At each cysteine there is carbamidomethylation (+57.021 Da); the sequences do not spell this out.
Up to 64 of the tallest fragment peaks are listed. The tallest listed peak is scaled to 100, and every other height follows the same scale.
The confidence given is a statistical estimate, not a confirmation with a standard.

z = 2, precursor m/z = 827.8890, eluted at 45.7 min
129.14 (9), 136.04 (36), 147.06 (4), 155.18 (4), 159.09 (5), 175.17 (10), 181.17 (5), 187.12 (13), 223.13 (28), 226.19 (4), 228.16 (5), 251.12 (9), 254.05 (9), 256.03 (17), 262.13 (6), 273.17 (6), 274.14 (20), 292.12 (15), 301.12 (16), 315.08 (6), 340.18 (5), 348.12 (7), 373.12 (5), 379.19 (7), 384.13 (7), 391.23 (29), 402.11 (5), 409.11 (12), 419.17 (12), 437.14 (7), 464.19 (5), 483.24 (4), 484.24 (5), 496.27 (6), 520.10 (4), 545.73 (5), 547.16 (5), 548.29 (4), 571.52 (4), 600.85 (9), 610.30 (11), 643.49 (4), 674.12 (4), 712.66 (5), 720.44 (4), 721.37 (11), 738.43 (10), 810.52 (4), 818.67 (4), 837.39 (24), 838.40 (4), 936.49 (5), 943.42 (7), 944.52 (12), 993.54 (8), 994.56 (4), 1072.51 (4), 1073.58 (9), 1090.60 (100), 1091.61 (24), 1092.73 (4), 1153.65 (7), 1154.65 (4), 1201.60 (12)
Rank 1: ADSYQPGVVQNSFDK
Confidence in the match: 0.99
Modifications: none; Precursor mass error: -0.0 ppm; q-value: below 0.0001; From protein: Phosphoribosylaminoimidazole-succinocarboxamide synthase (purC, A0R4I0); Taxon: Mycolicibacterium smegmatis
Ion assignments: 147.06 y1, 262.13 y2, 496.27 y4, 610.30 y5, 738.43 y6, 837.39 y7, 936.49 y8, 993.54 y9, 1090.60 y10, 187.12 b2, 274.14 b3, 437.14 b4, 129.14 y1-18, 391.23 y3-18, 720.44 y6-18, 721.37 y6-17, 1072.51 y10-18, 1073.58 y10-17, 1201.60 y11-17, 600.85 y11-18^2+, 256.03 b3-18, 419.17 b4-18, 547.16 b5-18, 159.09 a2, 409.11 y3 or a4, 136.04 imm Y, 838.40 y7 iso1, 994.56 y9 iso1, 1091.61 y10 iso1

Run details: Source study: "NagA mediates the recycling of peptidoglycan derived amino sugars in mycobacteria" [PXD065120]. The sample was obtained from Mycolicibacterium smegmatis. Sample details: material: whole cells; medium: Middlebrook 7H9; time: mid-exponential phase (OD600 0.8); genotype: nagA deletion mutant. Digested with trypsin. Tandem mass spectra were obtained on Orbitrap Fusion. Fragment tolerance: 0.5 m/z.